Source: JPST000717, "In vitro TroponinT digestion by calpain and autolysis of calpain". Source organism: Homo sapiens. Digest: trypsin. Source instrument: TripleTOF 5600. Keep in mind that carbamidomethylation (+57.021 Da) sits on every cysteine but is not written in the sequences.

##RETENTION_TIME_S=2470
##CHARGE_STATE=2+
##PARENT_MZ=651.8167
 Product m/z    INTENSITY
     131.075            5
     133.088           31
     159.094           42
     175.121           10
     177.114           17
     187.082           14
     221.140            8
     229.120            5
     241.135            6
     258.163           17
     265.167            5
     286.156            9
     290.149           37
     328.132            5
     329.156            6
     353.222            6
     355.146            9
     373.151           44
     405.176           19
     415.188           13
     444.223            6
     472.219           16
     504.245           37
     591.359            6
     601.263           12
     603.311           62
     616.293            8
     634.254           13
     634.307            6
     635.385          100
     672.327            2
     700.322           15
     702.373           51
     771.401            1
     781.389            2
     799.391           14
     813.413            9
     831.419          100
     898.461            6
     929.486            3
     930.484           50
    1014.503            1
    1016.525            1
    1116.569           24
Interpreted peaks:
- 175.121: y1
- 290.149: y2
- 405.176: y3
- 504.245: y4
- 603.311: y5
- 702.373: y6
- 831.419: y7
- 930.484: y8
- 1116.569: y9
- 373.151: b3
- 472.219: b4
- 601.263: b5
- 700.322: b6
- 799.391: b7
- 898.461: b8
- 813.413: y7-H2O
- 355.146: b3-H2O
- 781.389: b7-H2O
- 444.223: a4
- 771.401: a7
- 229.120: internal VE
- 286.156: internal WV
- 159.094: immonium W
First choice: GEWVEVVVDDR, 99%
Modifications: none
Theoretical neutral mass: 1301.6252 Da
Matched intensity: 68%